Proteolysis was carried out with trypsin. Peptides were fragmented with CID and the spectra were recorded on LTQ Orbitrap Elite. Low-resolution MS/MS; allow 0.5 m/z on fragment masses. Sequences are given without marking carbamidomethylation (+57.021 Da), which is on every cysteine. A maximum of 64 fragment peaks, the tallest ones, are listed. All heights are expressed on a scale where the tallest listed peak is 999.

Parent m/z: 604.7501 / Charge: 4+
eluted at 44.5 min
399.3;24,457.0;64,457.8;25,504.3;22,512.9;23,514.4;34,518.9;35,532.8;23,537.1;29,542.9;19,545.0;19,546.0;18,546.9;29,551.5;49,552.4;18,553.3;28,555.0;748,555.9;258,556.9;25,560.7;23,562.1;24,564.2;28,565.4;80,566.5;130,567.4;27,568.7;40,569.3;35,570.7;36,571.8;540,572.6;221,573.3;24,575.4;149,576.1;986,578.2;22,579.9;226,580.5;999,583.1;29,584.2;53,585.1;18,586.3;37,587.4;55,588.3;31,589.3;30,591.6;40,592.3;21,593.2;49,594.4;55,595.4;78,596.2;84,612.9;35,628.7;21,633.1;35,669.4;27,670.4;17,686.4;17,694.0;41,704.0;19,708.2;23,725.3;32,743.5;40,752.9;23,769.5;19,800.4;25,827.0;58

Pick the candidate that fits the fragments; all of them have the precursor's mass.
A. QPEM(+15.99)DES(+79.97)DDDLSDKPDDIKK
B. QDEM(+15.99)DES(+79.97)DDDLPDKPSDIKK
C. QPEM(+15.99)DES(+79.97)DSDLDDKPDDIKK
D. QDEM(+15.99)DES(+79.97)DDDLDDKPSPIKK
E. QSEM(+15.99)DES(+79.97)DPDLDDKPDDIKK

QDEM(+15.99)DES(+79.97)DDDLDDKPSPIKK (D).

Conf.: firm
Annotation:
y6	669.4
p-H3PO4⁴⁺	580.5